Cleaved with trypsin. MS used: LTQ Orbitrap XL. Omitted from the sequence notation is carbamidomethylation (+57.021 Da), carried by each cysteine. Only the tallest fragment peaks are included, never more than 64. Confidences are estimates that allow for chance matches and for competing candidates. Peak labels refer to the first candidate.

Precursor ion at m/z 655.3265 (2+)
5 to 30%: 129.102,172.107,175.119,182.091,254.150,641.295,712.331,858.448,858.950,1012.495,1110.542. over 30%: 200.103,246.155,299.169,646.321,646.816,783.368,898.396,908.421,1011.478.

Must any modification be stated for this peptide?
No, none.

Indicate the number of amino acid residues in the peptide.
12 residues in total.

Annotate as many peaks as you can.
- y1+, 175.119
- y5+, 641.295
- y6+, 712.331
- y7+, 783.368
- y8+, 898.396
- y9+, 1011.478
- y10+, 1110.542
- b2+, 200.103
- b3+, 299.169
- b2-H2O+, 182.091
- a2+, 172.107
- precursor-H2O++, 646.321
- precursor-NH3++, 646.816

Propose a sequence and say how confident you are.
1. QAVIDAAHEAER, near certain